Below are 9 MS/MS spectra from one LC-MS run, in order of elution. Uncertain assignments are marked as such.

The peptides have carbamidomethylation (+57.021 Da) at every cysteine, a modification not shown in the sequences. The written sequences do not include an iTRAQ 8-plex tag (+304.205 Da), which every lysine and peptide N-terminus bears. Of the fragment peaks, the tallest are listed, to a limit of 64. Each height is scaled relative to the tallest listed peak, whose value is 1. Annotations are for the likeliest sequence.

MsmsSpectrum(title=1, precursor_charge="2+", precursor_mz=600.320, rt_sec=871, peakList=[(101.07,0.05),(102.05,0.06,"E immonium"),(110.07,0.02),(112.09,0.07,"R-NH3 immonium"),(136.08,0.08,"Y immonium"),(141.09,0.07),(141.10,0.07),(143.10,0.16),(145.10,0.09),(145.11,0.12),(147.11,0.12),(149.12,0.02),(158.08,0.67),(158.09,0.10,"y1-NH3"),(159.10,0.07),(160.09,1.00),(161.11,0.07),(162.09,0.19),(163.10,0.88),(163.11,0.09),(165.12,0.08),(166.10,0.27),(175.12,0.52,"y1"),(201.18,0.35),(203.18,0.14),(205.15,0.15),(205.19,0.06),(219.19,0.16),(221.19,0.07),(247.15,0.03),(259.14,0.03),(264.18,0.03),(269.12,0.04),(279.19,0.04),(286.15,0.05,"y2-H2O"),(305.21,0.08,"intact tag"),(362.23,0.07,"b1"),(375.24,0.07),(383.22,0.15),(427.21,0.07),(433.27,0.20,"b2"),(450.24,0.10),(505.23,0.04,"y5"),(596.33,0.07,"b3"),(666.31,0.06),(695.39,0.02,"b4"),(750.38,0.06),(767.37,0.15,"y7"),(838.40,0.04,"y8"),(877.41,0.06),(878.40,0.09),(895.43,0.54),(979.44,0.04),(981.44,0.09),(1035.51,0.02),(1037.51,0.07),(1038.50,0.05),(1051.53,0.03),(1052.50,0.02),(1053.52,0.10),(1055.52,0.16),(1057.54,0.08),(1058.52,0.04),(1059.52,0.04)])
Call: GAYVSGGER 65%

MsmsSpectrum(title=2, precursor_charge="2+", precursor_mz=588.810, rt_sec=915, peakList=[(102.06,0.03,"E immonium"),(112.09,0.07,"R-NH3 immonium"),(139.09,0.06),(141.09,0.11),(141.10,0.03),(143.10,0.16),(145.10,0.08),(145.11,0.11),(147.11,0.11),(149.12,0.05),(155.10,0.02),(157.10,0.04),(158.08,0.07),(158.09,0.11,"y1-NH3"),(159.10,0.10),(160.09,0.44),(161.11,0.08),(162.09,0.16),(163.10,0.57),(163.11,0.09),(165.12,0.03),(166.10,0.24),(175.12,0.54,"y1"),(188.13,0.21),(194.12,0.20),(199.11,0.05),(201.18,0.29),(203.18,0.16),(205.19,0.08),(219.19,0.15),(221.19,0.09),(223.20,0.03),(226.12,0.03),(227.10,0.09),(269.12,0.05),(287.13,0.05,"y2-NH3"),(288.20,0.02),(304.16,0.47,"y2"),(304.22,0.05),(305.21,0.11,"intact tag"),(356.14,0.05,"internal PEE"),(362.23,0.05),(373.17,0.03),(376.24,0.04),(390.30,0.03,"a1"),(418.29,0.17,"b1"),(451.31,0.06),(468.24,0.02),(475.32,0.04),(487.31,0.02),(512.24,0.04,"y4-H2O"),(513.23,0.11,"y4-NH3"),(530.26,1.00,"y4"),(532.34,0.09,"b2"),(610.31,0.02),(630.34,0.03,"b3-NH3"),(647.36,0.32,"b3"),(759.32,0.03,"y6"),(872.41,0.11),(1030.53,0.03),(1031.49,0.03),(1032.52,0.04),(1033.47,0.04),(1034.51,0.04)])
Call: LNDPEER 40%

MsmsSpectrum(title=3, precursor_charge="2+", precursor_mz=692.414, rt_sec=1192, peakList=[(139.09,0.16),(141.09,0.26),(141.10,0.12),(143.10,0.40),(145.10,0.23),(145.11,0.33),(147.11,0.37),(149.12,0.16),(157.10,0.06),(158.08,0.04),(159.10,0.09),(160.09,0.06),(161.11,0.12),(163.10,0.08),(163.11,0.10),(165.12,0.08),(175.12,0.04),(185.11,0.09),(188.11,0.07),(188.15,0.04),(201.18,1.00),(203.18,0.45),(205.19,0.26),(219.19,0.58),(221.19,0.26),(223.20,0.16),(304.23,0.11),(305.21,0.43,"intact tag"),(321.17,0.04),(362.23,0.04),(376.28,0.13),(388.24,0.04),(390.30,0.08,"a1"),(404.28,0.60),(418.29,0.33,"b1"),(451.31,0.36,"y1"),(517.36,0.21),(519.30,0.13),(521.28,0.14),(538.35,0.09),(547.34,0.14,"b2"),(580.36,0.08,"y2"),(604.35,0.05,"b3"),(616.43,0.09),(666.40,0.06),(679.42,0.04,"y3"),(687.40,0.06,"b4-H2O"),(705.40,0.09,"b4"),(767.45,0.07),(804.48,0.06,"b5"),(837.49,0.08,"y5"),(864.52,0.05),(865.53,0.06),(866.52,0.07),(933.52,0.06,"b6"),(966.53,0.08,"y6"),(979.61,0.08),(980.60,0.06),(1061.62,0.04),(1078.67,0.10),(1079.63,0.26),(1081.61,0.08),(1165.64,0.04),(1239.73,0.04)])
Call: IEGTVEK 90%
Cleavages seen: 6 of 6

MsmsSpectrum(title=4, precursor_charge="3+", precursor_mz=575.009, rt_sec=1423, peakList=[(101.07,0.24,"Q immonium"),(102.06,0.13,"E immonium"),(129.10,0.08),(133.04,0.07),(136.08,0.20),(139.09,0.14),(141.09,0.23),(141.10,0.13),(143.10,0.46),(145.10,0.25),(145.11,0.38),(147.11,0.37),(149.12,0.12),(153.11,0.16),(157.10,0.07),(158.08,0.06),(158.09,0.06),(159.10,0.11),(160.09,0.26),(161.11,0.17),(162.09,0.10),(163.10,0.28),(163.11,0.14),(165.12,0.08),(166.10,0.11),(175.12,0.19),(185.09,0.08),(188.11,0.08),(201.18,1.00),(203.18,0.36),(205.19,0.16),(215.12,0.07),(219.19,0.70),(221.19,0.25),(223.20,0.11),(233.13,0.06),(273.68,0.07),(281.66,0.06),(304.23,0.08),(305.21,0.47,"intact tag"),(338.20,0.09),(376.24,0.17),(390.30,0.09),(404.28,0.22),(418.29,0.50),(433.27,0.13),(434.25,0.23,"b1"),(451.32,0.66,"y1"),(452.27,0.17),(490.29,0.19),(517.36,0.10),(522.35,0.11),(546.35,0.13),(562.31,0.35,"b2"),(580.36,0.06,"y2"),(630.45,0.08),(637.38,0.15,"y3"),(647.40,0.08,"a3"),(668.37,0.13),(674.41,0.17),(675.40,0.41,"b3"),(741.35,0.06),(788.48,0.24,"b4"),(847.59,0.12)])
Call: EQILVAQGEK 95%
Cleavages seen: 7 of 9

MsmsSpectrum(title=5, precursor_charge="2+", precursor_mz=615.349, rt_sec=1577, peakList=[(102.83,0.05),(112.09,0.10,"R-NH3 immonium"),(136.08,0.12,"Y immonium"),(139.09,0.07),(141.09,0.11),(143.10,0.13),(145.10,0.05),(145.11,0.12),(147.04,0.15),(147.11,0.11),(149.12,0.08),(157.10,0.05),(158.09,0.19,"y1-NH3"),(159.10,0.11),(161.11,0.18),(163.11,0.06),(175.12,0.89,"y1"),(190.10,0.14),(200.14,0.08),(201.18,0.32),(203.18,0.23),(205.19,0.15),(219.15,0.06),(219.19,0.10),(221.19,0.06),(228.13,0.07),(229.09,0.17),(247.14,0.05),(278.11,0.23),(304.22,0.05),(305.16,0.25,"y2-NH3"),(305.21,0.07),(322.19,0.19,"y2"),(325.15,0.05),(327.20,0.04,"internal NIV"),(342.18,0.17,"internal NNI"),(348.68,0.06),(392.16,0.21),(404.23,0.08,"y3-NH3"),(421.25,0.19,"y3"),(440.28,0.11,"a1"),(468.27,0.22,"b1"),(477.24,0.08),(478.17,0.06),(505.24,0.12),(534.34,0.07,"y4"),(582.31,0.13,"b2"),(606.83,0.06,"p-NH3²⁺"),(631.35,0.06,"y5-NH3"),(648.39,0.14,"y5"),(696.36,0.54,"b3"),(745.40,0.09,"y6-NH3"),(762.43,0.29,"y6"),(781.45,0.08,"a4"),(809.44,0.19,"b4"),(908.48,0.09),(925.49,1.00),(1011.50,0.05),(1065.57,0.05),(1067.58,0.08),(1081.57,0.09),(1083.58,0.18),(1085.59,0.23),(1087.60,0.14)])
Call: YNNIVFR 95%
Cleavages seen: 6 of 6

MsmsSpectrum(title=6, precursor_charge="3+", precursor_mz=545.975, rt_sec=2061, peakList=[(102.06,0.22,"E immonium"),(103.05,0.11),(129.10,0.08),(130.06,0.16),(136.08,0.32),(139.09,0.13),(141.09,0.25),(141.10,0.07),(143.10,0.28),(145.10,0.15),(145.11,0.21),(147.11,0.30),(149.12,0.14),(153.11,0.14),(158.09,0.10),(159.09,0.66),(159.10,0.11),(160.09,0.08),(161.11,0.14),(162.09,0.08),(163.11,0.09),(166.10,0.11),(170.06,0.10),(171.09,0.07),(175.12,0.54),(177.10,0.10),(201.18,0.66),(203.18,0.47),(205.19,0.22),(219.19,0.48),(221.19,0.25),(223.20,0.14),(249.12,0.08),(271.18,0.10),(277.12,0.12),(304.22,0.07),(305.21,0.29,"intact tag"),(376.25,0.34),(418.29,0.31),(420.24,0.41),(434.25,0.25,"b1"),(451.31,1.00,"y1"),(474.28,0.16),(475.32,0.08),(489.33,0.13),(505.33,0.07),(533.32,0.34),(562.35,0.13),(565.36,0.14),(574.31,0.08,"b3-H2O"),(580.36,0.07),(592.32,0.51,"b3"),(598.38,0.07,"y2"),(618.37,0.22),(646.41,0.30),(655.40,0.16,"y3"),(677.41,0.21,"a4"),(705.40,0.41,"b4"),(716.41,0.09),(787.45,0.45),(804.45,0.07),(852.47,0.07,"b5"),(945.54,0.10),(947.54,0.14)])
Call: ETGIFEGFK 95%
Cleavages seen: 7 of 8

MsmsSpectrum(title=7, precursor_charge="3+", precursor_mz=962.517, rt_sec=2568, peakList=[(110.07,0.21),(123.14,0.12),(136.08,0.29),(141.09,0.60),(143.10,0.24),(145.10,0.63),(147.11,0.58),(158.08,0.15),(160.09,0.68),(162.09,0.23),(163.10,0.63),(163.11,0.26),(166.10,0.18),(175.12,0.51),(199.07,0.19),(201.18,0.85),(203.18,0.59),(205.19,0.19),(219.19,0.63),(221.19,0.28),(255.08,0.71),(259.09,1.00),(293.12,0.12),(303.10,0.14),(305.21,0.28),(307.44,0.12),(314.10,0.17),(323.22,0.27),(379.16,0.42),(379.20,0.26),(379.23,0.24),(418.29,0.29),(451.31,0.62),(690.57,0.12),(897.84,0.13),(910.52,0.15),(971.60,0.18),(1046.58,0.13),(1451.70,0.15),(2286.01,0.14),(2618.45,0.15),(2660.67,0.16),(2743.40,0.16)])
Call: no confident match

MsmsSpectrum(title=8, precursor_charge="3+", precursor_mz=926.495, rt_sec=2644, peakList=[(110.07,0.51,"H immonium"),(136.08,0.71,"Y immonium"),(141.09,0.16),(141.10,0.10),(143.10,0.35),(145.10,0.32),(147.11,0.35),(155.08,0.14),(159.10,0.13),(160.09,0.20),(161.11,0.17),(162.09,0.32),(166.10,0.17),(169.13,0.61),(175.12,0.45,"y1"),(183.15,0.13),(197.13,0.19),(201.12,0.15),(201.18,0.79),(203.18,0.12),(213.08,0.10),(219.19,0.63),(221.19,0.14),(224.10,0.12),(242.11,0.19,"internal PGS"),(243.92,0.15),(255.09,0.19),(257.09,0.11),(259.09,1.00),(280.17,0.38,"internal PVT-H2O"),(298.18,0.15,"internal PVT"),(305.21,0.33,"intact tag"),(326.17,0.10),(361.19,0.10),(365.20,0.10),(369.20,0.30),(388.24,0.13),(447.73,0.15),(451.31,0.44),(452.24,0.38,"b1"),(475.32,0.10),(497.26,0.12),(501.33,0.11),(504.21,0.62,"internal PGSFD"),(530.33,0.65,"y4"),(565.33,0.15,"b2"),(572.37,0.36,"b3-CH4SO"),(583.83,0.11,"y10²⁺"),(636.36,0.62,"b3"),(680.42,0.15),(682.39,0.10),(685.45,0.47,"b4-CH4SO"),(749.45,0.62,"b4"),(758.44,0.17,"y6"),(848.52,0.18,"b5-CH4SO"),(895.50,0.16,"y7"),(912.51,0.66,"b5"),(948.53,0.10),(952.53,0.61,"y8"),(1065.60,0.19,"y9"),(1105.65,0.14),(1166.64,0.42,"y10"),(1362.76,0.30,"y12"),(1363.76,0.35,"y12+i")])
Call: M[+15.9949]IAIYPGSFDPVTLGHLDIIER 99%
Cleavages seen: 13 of 21

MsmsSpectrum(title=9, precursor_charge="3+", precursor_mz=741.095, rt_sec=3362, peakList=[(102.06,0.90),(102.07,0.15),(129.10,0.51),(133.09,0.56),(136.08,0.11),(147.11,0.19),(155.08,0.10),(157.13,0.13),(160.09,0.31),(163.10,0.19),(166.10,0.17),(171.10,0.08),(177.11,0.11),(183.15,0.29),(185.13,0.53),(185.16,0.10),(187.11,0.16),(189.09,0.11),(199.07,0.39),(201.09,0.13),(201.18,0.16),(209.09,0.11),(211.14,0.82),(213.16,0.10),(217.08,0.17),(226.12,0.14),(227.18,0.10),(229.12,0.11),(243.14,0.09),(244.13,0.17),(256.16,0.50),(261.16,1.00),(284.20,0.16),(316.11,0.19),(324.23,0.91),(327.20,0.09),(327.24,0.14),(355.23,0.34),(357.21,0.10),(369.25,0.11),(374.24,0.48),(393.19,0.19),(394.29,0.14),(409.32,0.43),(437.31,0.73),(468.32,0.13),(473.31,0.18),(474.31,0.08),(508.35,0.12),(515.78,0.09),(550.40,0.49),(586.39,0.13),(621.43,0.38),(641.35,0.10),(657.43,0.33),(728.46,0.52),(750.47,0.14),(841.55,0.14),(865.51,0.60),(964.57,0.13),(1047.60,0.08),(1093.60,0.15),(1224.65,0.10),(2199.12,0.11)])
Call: unidentified

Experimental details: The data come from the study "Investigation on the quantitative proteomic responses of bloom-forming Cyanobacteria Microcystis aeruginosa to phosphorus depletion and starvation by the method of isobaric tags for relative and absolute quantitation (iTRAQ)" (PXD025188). The sample was sourced from Microcystis aeruginosa. Experimental condition: strain: FACHB-905; material: cells; medium: BG-11 with varied phosphorus; time: 7 days; mixed conditions: phosphorus 5.4 mg/L (2 replicates), 0.054 mg/L (3 replicates), 0 mg/L (3 replicates); fraction: SCX fraction 7. Cleavage enzyme: trypsin. For these measurements the instrument was Q Exactive HF and fragmentation was done by HCD.